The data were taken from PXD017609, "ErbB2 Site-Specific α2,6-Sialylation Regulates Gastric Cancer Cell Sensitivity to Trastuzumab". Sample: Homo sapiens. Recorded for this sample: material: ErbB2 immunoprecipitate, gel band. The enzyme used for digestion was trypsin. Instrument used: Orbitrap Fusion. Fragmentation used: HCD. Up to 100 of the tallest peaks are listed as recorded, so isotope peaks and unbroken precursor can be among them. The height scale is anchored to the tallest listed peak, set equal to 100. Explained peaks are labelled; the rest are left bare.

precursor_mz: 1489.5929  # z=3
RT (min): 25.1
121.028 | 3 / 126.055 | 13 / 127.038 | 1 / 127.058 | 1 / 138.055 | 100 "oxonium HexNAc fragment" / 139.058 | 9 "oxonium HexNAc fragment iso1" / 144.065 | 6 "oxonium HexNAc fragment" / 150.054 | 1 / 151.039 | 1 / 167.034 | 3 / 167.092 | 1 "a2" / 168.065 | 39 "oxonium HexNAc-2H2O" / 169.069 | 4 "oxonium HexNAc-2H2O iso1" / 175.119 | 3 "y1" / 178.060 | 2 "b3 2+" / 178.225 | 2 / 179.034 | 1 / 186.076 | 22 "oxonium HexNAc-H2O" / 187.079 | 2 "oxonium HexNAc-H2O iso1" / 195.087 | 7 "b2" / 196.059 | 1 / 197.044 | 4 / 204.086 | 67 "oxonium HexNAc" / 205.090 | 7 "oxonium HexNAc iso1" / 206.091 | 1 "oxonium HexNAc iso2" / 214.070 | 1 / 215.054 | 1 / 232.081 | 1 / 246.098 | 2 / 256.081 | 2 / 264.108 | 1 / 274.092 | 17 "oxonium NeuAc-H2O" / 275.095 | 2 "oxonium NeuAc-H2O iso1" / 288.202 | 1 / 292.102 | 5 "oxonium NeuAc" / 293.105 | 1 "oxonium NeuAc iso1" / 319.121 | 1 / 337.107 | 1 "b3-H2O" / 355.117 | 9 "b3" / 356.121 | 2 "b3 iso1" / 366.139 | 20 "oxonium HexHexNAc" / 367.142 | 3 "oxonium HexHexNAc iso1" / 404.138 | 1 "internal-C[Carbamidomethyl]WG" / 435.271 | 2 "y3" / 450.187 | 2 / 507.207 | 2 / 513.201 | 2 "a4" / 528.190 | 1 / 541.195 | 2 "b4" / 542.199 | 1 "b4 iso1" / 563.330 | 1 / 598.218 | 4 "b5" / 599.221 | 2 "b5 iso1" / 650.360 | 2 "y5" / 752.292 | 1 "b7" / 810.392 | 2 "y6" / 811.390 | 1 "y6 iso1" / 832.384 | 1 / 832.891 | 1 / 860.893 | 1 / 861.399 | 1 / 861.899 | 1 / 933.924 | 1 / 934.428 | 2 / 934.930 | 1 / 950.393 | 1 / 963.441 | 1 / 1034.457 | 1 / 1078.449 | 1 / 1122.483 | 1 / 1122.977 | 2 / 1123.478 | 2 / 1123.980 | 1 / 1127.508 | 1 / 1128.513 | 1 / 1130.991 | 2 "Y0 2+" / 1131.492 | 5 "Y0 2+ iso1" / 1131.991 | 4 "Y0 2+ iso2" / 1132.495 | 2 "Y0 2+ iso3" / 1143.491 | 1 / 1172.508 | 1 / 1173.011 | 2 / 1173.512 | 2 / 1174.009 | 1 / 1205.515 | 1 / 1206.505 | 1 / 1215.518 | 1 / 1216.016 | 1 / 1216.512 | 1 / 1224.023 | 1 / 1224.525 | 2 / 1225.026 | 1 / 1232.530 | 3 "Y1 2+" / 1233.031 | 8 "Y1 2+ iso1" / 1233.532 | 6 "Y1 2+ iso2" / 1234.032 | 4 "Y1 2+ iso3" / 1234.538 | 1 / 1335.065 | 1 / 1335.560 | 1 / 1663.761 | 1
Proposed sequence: GHC[Carbamidomethyl]WGPGPTQC[Carbamidomethyl]VN[Glycan:HexNAc4Hex5NeuAc2]C[Carbamidomethyl]SQFLR via the M+1 peak
Conf.: good, 90%
Chemical formula: C179H277N37O89S3
Monoisotopic mass: 4464.7449 Da
From protein: Receptor tyrosine-protein kinase erbB-2 (ERBB2, P04626)
Neutral mass: 4465.757 Da (M+1 peak)